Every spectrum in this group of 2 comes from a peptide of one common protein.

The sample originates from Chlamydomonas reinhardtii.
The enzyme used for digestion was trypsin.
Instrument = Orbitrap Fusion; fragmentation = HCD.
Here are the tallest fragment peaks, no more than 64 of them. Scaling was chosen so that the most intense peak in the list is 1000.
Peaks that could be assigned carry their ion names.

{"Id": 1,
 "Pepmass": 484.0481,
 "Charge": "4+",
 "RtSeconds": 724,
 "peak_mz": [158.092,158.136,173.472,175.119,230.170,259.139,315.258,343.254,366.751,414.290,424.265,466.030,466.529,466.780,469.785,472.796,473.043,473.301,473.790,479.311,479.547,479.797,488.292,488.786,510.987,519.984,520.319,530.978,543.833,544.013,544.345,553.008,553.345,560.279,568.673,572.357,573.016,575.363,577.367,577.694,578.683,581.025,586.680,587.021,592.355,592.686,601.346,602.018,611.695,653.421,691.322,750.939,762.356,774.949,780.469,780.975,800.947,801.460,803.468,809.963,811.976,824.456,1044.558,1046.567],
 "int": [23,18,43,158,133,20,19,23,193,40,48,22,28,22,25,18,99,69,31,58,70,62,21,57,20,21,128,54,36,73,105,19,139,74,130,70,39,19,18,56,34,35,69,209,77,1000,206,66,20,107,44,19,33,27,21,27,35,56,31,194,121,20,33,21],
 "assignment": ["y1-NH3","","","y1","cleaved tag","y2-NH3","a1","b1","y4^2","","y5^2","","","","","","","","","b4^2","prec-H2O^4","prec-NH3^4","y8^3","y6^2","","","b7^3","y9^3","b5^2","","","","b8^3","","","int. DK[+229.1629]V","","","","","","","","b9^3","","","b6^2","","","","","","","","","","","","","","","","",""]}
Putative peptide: [+229.1629]-LQK[+229.1629]EEDK[+229.1629]VTR [firm, 99%]

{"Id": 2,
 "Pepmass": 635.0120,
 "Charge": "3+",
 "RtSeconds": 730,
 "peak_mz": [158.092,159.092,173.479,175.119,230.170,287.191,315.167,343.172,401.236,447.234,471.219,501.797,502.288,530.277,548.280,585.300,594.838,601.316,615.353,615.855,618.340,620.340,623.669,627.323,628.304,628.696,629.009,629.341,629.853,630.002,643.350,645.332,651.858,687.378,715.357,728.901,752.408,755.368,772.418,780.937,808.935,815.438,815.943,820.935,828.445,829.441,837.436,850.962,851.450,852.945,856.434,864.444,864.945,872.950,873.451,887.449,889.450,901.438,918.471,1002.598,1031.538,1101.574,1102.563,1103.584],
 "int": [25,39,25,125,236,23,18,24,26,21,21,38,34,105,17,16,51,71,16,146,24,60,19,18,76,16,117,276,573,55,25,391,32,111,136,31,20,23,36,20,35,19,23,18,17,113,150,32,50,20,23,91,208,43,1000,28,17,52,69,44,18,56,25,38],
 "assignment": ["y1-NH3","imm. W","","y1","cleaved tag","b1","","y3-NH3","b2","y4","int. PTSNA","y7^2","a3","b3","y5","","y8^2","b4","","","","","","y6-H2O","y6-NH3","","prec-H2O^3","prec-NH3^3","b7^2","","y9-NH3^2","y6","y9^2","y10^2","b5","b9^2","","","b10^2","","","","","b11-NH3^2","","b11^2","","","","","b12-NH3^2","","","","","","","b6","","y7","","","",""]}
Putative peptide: [+229.1629]-GNEANWK[+229.1629]PTSNAR [firm, 99%]

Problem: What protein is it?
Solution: BAR domain-containing protein (CHLRE_09g392500v5, A8IZS7).

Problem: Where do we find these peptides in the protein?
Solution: GNEANWKPTSNAR (19-31), LQKEEDKVTR (197-206).

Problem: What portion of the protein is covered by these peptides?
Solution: Out of 340 residues, 23; that is 7%.